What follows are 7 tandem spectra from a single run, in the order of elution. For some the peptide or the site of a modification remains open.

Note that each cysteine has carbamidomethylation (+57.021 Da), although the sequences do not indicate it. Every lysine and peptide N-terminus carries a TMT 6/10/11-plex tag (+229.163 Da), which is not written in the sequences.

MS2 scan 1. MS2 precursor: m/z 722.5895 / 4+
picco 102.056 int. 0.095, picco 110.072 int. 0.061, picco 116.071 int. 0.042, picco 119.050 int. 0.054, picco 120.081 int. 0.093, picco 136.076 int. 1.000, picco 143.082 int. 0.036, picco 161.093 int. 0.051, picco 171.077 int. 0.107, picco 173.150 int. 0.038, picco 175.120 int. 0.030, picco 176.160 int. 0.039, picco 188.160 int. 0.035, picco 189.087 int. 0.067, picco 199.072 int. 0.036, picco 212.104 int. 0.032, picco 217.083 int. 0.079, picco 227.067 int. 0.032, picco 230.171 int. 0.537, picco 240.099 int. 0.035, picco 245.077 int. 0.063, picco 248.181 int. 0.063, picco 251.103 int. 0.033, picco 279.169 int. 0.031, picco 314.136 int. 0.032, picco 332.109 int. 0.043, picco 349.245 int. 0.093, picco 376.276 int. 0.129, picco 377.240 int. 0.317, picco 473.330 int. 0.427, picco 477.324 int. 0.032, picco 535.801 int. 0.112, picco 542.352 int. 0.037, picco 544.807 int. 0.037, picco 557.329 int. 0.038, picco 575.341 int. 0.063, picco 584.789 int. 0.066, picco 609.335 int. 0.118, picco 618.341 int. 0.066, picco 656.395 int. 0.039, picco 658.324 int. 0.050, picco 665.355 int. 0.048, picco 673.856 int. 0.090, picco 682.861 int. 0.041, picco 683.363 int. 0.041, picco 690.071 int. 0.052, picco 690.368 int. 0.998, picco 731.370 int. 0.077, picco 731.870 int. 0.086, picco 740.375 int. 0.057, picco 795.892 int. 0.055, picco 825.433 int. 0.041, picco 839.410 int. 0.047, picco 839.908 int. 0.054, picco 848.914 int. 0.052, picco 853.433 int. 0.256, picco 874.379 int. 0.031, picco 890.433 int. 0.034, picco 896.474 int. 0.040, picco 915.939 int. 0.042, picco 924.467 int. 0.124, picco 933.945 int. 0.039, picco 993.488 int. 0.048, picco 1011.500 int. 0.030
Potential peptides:
- FPTDYASTSEDEFGSNRNS(+79.97)PK: fairly confident, 90%
- FPTDYASTSEDEFGS(+79.97)NRNSPK: doubtful, 5%
Too few site-determining ions to place the modification firmly.
Observed mass: 2886.329 Da
Annotation, assuming the first:
136.076  imm Y
690.368  b4+
230.171  tag ion
473.330  y2+
377.240  b1+
853.433  b5+
376.276  y1+
924.467  b6+
609.335  y9-H3PO4++
535.801  y8-H3PO4++
171.077  int. ST-H2O
102.056  imm E
120.081  imm F
349.245  a1+
673.856  y10-H3PO4++
731.870  y11-H3PO4++ isotope
217.083  int. TD
731.370  y11-H3PO4++
189.087  int. ST
584.789  y8++
245.077  int. ED
575.341  b3+
795.892  y12-H3PO4++
839.908  y13-H3PO4++ isotope
161.093  int. ST-CO
658.324  y9++
993.488  b7-H2O+
839.410  y13-H3PO4++
332.109  int. SED
825.433  a5+
896.474  a6+
656.395  y4-H3PO4+
557.329  b3-H2O+
542.352  y3-H3PO4+
199.072  int. TD-H2O
314.136  int. PTD
227.067  int. ED-H2O
1011.500  b7+

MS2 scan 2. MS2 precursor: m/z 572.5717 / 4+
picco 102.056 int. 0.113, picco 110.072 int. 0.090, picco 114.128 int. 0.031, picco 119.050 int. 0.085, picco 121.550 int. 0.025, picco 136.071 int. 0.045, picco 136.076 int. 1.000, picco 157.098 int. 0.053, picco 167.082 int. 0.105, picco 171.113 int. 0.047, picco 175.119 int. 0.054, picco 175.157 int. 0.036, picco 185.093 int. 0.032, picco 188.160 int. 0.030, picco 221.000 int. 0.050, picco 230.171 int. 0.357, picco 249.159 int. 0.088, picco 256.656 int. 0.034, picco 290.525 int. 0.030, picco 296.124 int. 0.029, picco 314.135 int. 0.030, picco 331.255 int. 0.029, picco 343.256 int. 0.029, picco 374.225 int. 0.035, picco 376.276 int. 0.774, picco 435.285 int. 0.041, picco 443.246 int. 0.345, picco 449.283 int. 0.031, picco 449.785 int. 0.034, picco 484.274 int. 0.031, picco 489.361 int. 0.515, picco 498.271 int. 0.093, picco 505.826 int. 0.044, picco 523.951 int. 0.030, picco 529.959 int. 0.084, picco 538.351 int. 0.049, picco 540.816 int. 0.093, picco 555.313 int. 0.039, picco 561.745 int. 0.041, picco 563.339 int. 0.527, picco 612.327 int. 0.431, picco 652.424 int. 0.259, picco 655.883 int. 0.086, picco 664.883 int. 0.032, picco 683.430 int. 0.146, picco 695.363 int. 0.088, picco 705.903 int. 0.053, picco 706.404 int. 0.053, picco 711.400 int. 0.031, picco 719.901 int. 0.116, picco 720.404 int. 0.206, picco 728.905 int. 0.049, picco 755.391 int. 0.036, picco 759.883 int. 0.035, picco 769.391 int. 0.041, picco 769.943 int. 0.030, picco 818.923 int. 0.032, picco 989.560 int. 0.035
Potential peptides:
- SGS(+79.97)PKLDPSEVYLK: confident, 98%
Observed mass: 2286.258 Da
Annotation:
136.076  imm Y
376.276  y1+
563.339  b7-H3PO4++
489.361  y2+
612.327  b7++
230.171  tag ion
443.246  b3-H3PO4+
652.424  y3+
683.430  int. PKLD
719.901  b10-H3PO4++
102.056  imm E
167.082  int. PS-H2O
498.271  b5++
695.363  b9-H2O++
157.098  int. PS-CO
505.826  b6-H3PO4++
759.883  b10-H2O++
374.225  b2+
449.785  b5-H3PO4++ isotope
185.093  int. PS
449.283  b5-H3PO4++
314.135  int. PSE
296.124  int. PSE-H2O

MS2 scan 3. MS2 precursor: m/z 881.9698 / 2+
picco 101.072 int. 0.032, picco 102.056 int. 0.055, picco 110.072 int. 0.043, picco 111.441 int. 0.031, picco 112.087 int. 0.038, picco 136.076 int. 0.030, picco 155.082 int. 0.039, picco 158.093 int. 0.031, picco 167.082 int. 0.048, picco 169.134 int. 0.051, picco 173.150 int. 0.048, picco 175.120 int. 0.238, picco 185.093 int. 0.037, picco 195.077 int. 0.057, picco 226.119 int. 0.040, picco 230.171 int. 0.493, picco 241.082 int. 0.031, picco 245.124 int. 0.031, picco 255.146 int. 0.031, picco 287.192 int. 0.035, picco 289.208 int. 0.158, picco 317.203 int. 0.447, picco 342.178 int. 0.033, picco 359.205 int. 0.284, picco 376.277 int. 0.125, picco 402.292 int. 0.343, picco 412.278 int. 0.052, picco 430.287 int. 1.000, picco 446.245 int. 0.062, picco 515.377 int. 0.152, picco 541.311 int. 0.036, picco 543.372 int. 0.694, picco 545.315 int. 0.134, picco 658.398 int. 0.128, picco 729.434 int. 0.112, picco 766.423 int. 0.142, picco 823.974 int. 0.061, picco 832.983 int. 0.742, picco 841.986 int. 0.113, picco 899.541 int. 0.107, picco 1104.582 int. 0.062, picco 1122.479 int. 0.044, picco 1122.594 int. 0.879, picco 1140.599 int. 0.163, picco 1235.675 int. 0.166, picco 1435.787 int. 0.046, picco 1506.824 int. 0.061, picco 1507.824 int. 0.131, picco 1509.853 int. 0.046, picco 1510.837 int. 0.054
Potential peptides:
- SLIPSATPQLS(+79.97)PSR: confident, 98%
Observed mass: 1761.925 Da
Annotation:
430.287  b2+
1122.594  y11-H3PO4+
832.983  prec-H3PO4++
543.372  b3+
230.171  tag ion
317.203  b1+
402.292  a2+
359.205  y3+
175.120  y1+
1235.675  y12-H3PO4+
289.208  a1+
515.377  a3+
766.423  y7-H3PO4+
899.541  b7+
412.278  b2-H2O+
167.082  int. PS-H2O
226.119  int. PQ
112.087  imm R-NH3
185.093  int. PS
541.311  y5-H3PO4+
342.178  y3-NH3+
101.072  imm Q
158.093  y1-NH3+
245.124  y2-NH3+

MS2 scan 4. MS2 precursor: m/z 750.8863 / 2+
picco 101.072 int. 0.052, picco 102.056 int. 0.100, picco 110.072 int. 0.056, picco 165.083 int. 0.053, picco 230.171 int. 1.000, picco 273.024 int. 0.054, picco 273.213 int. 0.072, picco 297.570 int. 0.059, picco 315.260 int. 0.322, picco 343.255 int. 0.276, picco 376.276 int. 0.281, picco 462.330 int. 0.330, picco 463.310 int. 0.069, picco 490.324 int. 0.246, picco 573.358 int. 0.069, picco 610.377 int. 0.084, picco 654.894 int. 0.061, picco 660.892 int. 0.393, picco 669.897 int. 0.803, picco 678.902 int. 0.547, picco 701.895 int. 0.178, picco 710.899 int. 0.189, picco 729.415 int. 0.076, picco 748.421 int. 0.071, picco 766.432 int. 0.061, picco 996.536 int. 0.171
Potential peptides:
- LFM(+15.99)S(+79.97)SFSK: tentative, 50%
- LFM(+15.99)SS(+79.97)FSK: tentative, 50%
Too few site-determining ions to place the modification firmly.
Observed mass: 1499.758 Da
Annotation, assuming the first:
230.171  tag ion
462.330  a2+
315.260  a1+
376.276  y1+
343.255  b1+
490.324  b2+
701.895  prec-H3PO4++
610.377  y3+
573.358  b3-CH4SO+
463.310  y2+
766.432  y5-H3PO4+

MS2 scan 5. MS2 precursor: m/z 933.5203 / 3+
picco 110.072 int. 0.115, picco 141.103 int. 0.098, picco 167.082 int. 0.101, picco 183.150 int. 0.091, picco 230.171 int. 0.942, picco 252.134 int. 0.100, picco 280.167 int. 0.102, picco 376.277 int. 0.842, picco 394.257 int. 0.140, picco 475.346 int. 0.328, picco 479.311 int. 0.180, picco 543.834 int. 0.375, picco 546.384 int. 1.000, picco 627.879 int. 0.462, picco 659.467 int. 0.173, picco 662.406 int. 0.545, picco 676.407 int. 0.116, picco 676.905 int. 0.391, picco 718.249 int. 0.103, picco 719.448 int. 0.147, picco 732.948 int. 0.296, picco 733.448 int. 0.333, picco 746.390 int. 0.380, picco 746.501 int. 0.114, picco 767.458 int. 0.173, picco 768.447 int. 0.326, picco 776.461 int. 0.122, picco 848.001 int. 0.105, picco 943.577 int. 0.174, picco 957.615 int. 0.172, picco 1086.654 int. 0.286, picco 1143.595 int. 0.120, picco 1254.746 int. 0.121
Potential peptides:
- AKEVAEVS(+79.97)PLSAANM(+15.99)SIAVK: confident, 99%
Observed mass: 2797.539 Da
Annotation:
546.384  y3+
230.171  tag ion
376.277  y1+
627.879  b8-H3PO4++
543.834  b6++
733.448  b10-H3PO4++ isotope
475.346  y2+
732.948  b10-H3PO4++
1086.654  b6+
479.311  b5++
943.577  y7-CH4SO+
659.467  y4+
957.615  b5+
394.257  b3++
776.461  b11-H3PO4++
1254.746  b8-H3PO4+
676.407  b9-H3PO4++
746.501  y5+

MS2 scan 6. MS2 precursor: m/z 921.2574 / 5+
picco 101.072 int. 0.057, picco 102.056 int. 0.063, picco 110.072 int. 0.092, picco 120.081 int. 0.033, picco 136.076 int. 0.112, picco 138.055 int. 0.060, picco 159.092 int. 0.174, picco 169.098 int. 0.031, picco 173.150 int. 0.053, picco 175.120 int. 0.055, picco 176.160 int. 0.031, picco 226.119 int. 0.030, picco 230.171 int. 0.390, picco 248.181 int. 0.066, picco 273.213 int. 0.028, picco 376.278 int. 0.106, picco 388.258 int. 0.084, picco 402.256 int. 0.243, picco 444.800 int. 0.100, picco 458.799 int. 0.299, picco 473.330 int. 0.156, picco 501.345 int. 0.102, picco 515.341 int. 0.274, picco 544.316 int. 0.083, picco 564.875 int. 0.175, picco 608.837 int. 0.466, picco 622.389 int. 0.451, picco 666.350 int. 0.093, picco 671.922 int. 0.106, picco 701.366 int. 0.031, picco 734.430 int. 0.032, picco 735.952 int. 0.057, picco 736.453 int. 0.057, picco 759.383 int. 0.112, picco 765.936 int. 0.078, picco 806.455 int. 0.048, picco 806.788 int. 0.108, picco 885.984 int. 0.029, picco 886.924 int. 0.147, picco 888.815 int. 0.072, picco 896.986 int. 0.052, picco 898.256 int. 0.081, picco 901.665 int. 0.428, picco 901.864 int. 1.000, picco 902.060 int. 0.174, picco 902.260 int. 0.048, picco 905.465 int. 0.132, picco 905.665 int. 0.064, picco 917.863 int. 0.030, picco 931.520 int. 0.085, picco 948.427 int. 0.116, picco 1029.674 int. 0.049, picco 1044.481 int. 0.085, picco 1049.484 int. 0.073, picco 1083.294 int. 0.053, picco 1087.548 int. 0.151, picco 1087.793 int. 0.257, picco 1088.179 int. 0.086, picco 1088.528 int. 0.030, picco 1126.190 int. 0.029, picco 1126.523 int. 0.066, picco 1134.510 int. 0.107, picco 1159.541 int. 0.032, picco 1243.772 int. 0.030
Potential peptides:
- KSELIVDVQEEKDTDAEDGS(+79.97)EADDERPAWNSK: fairly confident, 95%
Observed mass: 4601.251 Da
Annotation:
901.864  prec-H3PO4^5 isotope
608.837  y8++
622.389  b7++
901.665  prec-H3PO4^5
230.171  tag ion
458.799  b4++
515.341  b5++
402.256  b3++
564.875  b6++
159.092  imm W
902.060  prec-H3PO4^5 2nd isotope
886.924  y14-H3PO4++
759.383  y11++
806.788  b15+++ isotope
671.922  b8++
376.278  y1+
666.350  y9++
931.520  y6+
1044.481  y17-H3PO4++
544.316  y7++
102.056  imm E
736.453  b9++ isotope
735.952  b9++
101.072  imm Q
1029.674  b5+
806.455  b15+++
902.260  prec-H3PO4^5 3rd isotope
734.430  b13+++
169.098  int. PA
917.863  prec-NH3^5
1243.772  b7+

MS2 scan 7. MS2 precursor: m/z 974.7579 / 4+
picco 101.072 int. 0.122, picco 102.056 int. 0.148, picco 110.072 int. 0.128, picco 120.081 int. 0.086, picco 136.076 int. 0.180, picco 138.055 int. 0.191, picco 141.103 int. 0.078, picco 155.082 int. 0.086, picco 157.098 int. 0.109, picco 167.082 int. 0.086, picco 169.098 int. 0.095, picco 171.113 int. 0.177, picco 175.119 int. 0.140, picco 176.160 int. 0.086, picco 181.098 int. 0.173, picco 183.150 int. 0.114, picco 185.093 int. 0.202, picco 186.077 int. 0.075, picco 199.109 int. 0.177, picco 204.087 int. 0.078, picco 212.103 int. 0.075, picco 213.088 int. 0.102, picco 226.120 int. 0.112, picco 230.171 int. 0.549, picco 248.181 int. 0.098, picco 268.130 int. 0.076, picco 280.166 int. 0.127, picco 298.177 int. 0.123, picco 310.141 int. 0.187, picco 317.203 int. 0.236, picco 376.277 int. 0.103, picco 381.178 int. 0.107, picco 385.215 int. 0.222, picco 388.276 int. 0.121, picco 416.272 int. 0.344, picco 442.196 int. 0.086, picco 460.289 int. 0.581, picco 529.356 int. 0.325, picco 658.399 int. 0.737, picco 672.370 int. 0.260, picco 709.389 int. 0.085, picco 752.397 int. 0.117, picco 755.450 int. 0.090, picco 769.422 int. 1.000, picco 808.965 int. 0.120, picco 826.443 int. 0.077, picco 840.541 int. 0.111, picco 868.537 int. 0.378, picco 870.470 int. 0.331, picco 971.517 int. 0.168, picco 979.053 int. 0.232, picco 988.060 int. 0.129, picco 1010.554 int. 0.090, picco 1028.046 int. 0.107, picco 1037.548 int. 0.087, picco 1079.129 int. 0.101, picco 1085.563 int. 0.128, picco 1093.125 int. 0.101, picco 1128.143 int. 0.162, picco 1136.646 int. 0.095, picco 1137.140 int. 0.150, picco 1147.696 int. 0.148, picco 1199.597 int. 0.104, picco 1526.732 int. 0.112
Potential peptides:
- SVIEPLPVT(+79.97)PTRDVATSPISPTENNTTPPDALTR: fairly confident, 90%
- SVIEPLPVTPT(+79.97)RDVATSPISPTENNTTPPDALTR: doubtful, 5%
Too few site-determining ions to place the modification firmly.
Observed mass: 3895.002 Da
Annotation, assuming the first:
769.422  y7+
658.399  b4+
460.289  y4+
230.171  tag ion
868.537  b6+
416.272  b2+
870.470  y8+
529.356  b3+
672.370  y6+
317.203  b1+
385.215  y7++
185.093  int. SP
310.141  int. PPD
199.109  int. PT
171.113  int. VA
181.098  int. PT-H2O
971.517  y9+
1137.140  b20-H3PO4++ isotope
1147.696  b9-H3PO4+
102.056  imm E
175.119  y1+
988.060  b17-H3PO4++
1085.563  y10+
280.166  int. SPI-H2O
298.177  int. SPI
388.276  a2+
808.965  b13-H3PO4++
752.397  y7-NH3+
840.541  a6+
157.098  int. SP-CO
1028.046  b17-H2O++
381.178  int. PPDA
1199.597  y11+
213.088  int. PD
1093.125  b19-H3PO4++
1136.646  b20-H3PO4++
755.450  b5+
442.196  int. PTEN
167.082  int. SP-H2O

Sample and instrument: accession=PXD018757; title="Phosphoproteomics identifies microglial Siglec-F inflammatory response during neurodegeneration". In terms of species, the sample is from Mus musculus. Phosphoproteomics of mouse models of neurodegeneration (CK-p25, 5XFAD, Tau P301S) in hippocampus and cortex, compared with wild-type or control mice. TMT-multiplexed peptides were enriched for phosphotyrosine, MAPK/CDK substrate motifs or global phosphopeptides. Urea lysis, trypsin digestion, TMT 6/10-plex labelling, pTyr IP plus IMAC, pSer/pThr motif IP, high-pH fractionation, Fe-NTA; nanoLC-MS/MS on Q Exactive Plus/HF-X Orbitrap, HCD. Conditions of this sample: method: TMT labelled, phosphopeptide enrichment, LC-MS/MS. The proteins underwent trypsin digestion. The spectra were recorded with HCD fragmentation.